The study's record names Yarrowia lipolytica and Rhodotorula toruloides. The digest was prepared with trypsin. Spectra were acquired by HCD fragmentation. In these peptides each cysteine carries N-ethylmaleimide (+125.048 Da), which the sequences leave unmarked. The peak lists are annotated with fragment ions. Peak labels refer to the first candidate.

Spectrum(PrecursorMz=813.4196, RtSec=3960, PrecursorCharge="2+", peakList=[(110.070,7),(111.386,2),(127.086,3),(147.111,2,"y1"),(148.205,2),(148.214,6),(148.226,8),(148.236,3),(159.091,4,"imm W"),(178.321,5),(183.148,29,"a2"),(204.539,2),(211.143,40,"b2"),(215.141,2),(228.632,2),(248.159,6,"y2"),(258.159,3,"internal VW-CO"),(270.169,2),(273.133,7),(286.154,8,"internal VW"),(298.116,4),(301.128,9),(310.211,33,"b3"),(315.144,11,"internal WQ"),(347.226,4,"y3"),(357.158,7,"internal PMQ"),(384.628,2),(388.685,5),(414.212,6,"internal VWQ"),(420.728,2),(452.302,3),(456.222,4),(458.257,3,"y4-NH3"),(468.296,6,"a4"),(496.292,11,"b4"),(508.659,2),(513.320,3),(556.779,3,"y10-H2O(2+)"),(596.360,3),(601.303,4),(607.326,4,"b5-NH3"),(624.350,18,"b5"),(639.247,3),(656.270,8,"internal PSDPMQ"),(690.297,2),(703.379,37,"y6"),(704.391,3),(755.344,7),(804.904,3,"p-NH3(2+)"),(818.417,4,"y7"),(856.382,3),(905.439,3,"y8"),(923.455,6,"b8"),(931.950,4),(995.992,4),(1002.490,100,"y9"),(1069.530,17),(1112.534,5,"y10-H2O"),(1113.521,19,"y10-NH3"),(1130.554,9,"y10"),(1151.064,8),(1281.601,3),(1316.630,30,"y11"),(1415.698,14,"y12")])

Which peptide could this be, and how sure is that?
1. PIVWQPSDPMQVTK (very strong, 99%)

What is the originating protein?
BY PROTMAP: gi|342321401|gb|EGU13335.1| putative Sulfite oxidase [Rhodotorula glutinis ATCC 204091] (FGENESH: predicted gene_2.403, A0A0K3C921, Rhodotorula toruloides), residues 102 to 115 (other genes whose proteins hold it: 2).

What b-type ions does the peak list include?
b2, b3, b4, b5 and b8.

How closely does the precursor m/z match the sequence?
By calculation the m/z is 813.4214, which means an error of -2.3 ppm.

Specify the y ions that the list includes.
y1, y2, y3, y6, y7, y8, y9, y10, y11 and y12.